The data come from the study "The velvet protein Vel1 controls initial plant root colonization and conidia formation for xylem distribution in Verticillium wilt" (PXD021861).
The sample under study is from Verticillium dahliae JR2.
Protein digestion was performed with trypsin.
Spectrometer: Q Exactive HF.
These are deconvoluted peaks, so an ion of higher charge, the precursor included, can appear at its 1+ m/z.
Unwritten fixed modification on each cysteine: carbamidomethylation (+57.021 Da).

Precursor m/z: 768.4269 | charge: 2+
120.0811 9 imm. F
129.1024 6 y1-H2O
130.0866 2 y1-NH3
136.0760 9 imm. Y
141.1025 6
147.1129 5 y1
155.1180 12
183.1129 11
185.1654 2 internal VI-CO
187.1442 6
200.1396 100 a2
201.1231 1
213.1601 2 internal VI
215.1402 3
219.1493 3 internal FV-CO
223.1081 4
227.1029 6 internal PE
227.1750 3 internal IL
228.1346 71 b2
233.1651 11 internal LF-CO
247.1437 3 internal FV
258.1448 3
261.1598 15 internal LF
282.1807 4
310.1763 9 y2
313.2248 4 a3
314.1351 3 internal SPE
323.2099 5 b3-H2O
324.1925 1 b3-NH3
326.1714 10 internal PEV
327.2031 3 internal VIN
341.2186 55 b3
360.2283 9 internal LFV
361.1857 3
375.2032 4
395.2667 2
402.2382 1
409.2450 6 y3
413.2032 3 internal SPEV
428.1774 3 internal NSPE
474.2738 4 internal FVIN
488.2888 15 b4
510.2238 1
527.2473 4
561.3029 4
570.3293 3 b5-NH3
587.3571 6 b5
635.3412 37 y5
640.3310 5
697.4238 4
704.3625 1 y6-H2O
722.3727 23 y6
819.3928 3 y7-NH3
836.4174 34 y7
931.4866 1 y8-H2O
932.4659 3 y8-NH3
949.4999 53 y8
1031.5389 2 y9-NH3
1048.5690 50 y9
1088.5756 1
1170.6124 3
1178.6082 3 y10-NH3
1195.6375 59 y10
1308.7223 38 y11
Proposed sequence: NILFVINSPEVYK
Reliability: almost certain
Modified residues: none; Formula: C73H114N16O20; Mass error: -0.2 ppm; Backbone bonds with an ion: 10 of 12; Measured neutral mass: 1534.839 Da